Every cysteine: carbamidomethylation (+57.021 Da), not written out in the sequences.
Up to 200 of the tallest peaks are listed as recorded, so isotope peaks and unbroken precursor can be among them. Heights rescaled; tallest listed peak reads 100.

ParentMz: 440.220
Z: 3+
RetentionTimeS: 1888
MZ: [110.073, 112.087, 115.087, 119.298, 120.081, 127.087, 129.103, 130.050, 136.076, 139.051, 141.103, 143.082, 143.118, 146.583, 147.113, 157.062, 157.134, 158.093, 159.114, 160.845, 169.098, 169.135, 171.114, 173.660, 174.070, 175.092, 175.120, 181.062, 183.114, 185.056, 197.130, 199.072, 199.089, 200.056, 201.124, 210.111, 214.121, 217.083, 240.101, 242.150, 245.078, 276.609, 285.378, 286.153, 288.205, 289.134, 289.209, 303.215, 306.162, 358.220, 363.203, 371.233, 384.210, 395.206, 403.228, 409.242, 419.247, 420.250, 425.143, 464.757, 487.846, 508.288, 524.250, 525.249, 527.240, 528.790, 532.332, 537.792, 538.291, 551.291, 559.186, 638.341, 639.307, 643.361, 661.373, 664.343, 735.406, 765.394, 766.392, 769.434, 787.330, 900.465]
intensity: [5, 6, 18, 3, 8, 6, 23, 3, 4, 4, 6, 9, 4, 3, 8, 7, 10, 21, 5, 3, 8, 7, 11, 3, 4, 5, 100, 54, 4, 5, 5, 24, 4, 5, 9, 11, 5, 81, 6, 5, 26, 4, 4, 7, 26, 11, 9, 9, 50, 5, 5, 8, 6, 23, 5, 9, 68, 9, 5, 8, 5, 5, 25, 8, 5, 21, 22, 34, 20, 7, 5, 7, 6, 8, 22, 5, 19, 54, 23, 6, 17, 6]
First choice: DEQEREILMR
Confidence: very strong
Molecular formula: C53H91N17O20S; Theoretical neutral mass: 1317.6347 Da; Explained intensity: 48%; Cleavages seen: 7 of 9; Species: Homo sapiens; Neutral mass: 1317.638 Da
Fragment matches: 112.087: immonium R-17, 158.093: y1-17, 175.120: y1, 217.083: a2, 245.078: b2, 286.153: ER internal, 289.134: y2-17, 306.162: y2, 358.220: ILM internal, 409.242: y6^2+, 419.247: y3, 420.250: y3 M+1, 464.757: y7-18^2+, 528.790: y8-18^2+, 532.332: y4, 537.792: y8^2+, 538.291: y8^2+ M+1, 643.361: y5-18, 661.373: y5, 787.330: b6

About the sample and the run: The sample was obtained from Homo sapiens. The peptides come from proteins digested with trypsin. The spectra were recorded with HCD fragmentation.